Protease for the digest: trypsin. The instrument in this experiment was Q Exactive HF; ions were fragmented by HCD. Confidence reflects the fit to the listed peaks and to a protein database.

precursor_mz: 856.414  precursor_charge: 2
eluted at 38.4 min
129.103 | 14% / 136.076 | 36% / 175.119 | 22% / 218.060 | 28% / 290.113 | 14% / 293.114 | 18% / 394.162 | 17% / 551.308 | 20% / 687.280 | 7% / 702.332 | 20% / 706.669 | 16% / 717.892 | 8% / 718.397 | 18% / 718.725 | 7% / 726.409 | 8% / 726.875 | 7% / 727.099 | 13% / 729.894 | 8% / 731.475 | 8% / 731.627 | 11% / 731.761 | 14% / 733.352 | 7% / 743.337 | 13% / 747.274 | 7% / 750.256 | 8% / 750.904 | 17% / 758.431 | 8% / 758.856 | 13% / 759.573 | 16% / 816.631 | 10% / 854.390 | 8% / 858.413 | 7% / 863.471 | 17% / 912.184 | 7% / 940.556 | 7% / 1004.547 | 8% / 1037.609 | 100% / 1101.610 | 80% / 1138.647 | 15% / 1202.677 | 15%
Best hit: GC(cam)YETPGGTIM(ox)VAALR, probability 90%
Modified residues: carbamidomethylation on C2 and oxidation on M11 | Formula: C72H118N20O24S2 | Share of listed intensity explained: 48% | Cleavages seen: 4 of 15 | Observed mass: 1710.813 Da
Ions assigned: 136.076 is immonium Y, 175.119 is y1+, 218.060 is b2+, 394.162 is internal YET, 551.308 is y11++, 747.274 is b7-H2O+, 940.556 is y10-CH4SO+, 1004.547 is y10+, 1037.609 is y11-CH4SO+, 1101.610 is y11+